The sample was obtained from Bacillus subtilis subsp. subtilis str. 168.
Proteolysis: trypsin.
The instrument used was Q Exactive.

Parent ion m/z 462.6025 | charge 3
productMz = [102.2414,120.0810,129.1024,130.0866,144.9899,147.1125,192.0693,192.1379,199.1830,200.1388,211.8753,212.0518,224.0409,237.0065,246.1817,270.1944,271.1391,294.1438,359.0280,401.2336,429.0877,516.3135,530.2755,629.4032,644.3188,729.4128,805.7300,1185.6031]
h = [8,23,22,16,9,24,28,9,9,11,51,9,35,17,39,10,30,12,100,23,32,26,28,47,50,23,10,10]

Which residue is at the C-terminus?
Residue: lysine (K).

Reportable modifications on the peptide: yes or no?
No, nothing to report.

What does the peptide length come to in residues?
It has 12 residues.

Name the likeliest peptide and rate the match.
  RIMENLLNGVVK (99%)

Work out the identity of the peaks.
{"129.10": "y1-H2O", "130.09": "y1-NH3", "147.11": "y1", "246.18": "y2", "270.19": "b2", "271.14": "internal NGV", "401.23": "b3", "516.31": "y5", "530.28": "b4", "629.40": "y6", "644.32": "b5"}

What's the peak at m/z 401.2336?
The peak at m/z 401.2336 is the ion b3, which here means the first 3 residues (RIM), charge 1+.